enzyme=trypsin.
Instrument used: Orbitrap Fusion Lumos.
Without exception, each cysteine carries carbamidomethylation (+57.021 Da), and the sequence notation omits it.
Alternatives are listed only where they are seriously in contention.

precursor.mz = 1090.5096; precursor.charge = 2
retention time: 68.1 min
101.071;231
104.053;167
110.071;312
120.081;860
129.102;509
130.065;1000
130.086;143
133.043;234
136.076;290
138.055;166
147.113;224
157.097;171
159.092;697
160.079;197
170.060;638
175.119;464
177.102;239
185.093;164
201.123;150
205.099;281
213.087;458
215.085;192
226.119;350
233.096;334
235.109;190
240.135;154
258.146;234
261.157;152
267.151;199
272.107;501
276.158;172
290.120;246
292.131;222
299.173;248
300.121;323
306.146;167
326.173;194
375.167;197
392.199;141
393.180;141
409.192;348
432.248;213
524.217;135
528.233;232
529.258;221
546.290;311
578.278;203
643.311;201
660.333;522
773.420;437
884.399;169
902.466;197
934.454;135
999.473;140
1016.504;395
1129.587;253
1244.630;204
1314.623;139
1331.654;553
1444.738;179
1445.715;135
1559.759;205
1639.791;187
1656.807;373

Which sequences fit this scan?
{"MTGFSPDLSDLNELNNGVEK": "very strong"}

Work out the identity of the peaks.
104.053 imm(M), 120.081 imm(F), 129.102 y1-H2O, 130.086 y1-NH3, 147.113 y1, 157.097 internal GV, 185.093 internal SP, 201.123 internal LS, 205.099 a2, 213.087 internal PD, 215.085 b2-H2O, 233.096 b2, 235.109 internal FS, 258.146 y2-H2O, 272.107 b3-H2O, 276.158 y2, 290.120 b3, 292.131 internal GFS, 300.121 internal SPD, 306.146 internal TGF, 326.173 internal PDL, 393.180 internal TGFS, 432.248 y4, 524.217 b5, 528.233 internal PDLSD, 529.258 y5-NH3, 546.290 y5, 643.311 y6-NH3, 660.333 y6, 773.420 y7, 902.466 y8, 999.473 y9-NH3, 1016.504 y9, 1129.587 y10, 1244.630 y11, 1314.623 y12-NH3, 1331.654 y12, 1444.738 y13, 1559.759 y14, 1639.791 y15-NH3, 1656.807 y15

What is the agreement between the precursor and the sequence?
Theoretical m/z 1090.5124; mass error -2.6 ppm.

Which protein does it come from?
Complement C3 (C3, A0A6J2C6Z1), residues 1407 to 1426.

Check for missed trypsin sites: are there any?
None were missed.